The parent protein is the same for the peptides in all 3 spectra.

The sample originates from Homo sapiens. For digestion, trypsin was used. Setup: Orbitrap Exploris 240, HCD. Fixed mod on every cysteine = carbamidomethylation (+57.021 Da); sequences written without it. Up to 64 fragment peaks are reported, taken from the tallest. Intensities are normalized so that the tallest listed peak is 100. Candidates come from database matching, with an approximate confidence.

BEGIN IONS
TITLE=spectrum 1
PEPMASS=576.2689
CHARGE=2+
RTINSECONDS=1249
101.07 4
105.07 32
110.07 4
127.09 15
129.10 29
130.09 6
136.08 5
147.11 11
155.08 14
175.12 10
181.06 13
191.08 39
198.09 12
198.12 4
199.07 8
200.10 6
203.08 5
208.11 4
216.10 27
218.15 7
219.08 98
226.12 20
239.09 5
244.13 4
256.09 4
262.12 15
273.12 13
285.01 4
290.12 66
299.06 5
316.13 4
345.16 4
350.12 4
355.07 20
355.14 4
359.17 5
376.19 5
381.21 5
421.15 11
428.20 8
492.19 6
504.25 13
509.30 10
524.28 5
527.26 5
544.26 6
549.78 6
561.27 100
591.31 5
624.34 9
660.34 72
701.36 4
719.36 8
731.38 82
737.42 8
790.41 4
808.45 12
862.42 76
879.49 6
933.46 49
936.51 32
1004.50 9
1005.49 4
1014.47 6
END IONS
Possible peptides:
  M(ox)AAMAVGGAGGSR, probability 99%
Peaks accounted for: 561.27 (y7); 219.08 (b2); 731.38 (y9); 862.42 (y10); 660.34 (y8); 290.12 (b3); 933.46 (y11); 191.08 (a2); 226.12 (b3-64); 262.12 (a3); 155.08 (b2-64); 273.12 (internal-AGGS); 504.25 (y6); 421.15 (b4); 175.12 (y1); 428.20 (b5-64); 492.19 (b5); 527.26 (b6-64); 376.19 (y4); 203.08 (internal-AM); 359.17 (y4-17); 345.16 (internal-AAMA)

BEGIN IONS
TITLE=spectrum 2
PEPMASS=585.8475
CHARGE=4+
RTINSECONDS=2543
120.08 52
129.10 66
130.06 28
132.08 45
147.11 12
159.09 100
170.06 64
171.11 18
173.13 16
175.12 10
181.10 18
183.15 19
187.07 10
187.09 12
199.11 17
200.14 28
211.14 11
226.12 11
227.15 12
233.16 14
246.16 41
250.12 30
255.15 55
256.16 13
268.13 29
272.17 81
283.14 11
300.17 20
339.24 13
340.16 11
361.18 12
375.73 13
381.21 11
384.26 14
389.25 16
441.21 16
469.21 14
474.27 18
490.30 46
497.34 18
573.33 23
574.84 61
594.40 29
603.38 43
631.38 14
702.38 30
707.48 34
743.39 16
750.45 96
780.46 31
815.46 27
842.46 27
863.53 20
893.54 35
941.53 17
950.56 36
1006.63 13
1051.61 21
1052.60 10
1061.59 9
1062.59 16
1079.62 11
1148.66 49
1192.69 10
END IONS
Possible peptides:
  WLGEPIKAAILPTSIFLTNKK, probability 99%
Peaks accounted for: 159.09 (immonium W); 750.45 (y6); 272.17 (a2); 129.10 (y1-18); 574.84 (y10(2+)); 120.08 (immonium F); 1148.66 (y10); 490.30 (y4); 603.38 (y5); 950.56 (y8); 594.40 (internal-PIKAAI); 1051.61 (y9); 863.53 (y7); 300.17 (b2); 183.15 (internal-PI-28); 171.11 (internal-LG); 181.10 (internal-PT-18); 199.11 (internal-PT); 1062.59 (b10-17); 389.25 (y3); 384.26 (internal-IKAA); 631.38 (y11(2+)); 375.73 (y6(2+)); 256.16 (internal-AAI); 339.24 (internal-PIK); 147.11 (y1); 1079.62 (b10); 211.14 (internal-PI); 1192.69 (b11); 187.07 (internal-GE)

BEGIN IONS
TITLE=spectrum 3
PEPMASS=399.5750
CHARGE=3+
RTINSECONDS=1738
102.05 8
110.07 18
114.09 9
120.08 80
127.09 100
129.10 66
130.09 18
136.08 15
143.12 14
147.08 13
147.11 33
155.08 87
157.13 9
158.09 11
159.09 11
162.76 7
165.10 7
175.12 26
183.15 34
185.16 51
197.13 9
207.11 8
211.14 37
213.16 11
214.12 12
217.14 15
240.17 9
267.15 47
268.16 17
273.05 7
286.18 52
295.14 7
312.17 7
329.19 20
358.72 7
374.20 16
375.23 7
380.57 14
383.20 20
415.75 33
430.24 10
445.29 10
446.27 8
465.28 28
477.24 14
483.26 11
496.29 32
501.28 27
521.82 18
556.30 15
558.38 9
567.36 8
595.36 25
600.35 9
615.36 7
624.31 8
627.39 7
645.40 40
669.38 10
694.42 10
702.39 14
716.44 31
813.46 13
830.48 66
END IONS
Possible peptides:
  GPLVNASLRAAK, probability 99%
Peaks accounted for: 127.09 (a2); 155.08 (b2); 830.48 (y8); 129.10 (y1-18); 645.40 (y6); 147.11 (y1); 415.75 (y8(2+)); 716.44 (y7); 465.28 (y9(2+)); 521.82 (y10(2+)); 130.09 (y1-17); 268.16 (b3); 380.57 (y11(3+)); 813.46 (y8-17); 445.29 (y4); 240.17 (a3); 558.38 (y5); 358.72 (y7(2+)); 627.39 (y6-18)

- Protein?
  Protein arginine N-methyltransferase 5 (PRMT5, O14744).

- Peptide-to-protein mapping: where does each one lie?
  MAAMAVGGAGGSR (1-13), WLGEPIKAAILPTSIFLTNKK (221-241), GPLVNASLRAAK (369-380).

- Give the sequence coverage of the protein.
  They cover 46 of 637 residues (7%).